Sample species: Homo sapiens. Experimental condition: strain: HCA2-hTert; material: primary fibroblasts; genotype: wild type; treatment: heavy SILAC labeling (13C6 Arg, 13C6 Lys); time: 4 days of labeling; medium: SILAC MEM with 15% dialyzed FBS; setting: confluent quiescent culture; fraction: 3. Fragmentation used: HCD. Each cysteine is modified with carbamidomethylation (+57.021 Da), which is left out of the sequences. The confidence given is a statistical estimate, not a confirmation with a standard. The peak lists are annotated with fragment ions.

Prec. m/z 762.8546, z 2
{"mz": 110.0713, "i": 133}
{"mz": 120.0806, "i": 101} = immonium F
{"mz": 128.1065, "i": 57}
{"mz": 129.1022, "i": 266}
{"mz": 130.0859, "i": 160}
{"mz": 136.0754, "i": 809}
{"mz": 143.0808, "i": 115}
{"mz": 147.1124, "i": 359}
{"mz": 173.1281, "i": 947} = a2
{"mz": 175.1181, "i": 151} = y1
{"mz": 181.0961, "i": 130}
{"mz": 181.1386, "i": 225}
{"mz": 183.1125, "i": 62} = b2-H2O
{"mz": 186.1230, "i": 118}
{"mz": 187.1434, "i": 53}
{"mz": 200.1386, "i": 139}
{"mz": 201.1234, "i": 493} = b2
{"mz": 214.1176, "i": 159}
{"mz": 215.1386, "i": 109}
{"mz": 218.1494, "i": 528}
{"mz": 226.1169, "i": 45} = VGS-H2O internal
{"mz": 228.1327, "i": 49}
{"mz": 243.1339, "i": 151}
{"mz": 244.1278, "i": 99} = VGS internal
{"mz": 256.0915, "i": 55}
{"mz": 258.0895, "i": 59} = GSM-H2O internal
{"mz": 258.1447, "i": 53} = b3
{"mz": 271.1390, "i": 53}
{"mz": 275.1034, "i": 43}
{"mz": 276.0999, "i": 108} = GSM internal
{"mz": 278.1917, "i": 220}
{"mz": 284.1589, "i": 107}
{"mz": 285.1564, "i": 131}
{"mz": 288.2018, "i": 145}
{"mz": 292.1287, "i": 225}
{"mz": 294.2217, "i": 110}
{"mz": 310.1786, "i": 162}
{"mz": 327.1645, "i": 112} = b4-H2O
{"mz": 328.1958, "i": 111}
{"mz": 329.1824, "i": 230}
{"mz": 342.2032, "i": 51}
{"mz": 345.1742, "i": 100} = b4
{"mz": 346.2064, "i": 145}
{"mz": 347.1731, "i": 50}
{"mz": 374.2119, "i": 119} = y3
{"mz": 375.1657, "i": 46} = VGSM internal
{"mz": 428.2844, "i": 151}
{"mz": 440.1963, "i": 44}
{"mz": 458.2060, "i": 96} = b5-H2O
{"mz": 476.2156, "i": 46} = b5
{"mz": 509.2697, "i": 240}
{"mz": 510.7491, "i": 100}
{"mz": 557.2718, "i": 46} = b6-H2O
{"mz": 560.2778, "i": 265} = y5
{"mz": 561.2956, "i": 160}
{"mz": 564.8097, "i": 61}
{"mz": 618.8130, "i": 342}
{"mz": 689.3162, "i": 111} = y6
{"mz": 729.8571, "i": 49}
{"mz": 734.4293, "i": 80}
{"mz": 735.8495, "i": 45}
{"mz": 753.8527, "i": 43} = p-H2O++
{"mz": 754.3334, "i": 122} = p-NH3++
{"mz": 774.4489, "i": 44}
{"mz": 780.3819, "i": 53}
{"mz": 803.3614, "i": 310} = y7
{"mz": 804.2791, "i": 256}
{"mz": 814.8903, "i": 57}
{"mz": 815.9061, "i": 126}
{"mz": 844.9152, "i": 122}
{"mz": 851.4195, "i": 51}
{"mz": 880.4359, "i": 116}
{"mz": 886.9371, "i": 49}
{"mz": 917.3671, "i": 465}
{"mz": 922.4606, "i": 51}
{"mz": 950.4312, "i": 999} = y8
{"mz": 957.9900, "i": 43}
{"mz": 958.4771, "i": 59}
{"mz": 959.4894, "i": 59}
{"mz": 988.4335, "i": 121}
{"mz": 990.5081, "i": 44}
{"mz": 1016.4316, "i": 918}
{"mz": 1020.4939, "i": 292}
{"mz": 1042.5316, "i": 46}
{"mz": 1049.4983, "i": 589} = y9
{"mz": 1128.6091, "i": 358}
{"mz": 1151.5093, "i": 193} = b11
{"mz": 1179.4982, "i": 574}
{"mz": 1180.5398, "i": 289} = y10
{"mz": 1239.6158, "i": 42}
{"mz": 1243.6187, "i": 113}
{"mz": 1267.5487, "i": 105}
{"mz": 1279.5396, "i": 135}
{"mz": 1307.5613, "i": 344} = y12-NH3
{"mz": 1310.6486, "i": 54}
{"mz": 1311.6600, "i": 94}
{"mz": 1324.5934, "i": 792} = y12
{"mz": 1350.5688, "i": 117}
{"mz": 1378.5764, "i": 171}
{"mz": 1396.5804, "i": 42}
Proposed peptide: TVGSMVFNEGEAQR - 99%
Chemical formula: C63H101N19O23S
Monoisotopic mass: 1523.7038 Da
Cleavages seen: 10 of 13
Observed mass: 1523.695 Da
Residues whose order the peaks leave open: T1-V2, G10-E11, A12-Q13